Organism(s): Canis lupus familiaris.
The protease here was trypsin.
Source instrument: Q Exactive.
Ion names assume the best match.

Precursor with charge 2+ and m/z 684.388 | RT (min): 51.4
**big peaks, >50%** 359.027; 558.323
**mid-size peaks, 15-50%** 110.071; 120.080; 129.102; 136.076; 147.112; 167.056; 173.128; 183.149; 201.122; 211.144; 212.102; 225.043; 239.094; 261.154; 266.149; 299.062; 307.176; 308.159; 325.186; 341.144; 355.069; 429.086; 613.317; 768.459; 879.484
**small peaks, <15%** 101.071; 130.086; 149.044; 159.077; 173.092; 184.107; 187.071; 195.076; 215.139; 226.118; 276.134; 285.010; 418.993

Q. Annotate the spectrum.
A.
  558.323 y5
  129.102 y1-H2O
  325.186 b3
  768.459 y7
  120.080 F immonium
  308.159 b3-NH3
  261.154 y2
  212.102 b2
  879.484 y8-NH3
  147.112 y1
  307.176 b3-H2O
  130.086 y1-NH3
  195.076 b2-NH3
  184.107 a2
  101.071 Q immonium

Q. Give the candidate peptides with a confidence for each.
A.
1. NPLFQPIPSLNK, probability 0.99

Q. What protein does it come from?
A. Hydroxyacyl-coenzyme A dehydrogenase, mitochondrial (HADH, A0A8C0Z3V0), residues 343 to 354 (not unique: other genes encoding it, 1).

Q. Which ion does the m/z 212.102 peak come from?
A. m/z 212.102 is b2: the first 2 residues (NP), charge 1+.

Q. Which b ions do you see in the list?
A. b2 and b3.